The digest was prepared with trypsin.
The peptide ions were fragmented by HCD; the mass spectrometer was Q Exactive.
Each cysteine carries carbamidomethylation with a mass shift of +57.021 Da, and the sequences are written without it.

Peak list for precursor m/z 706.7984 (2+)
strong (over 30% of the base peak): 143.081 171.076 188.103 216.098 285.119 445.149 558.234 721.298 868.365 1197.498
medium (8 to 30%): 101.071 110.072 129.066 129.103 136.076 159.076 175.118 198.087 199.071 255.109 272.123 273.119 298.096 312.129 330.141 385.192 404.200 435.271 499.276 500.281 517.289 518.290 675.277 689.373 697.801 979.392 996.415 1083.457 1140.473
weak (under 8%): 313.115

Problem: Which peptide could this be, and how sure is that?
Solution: NTGGSQFYICHE
Match confidence: very strong, 99%

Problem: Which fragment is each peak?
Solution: 101.071: immonium Q | 110.072: immonium H | 136.076: immonium Y | 159.076: internal-TG | 188.103: a2 | 198.087: b2-H2O | 199.071: b2-NH3 | 216.098: b2 | 255.109: b3-H2O | 273.119: b3 | 285.119: y2 | 298.096: internal-CH | 312.129: b4-H2O | 313.115: b4-NH3 | 330.141: b4 | 445.149: y3 | 558.234: y4 | 675.277: b7-NH3 | 721.298: y5 | 868.365: y6 | 979.392: y7-NH3 | 996.415: y7 | 1083.457: y8 | 1140.473: y9 | 1197.498: y10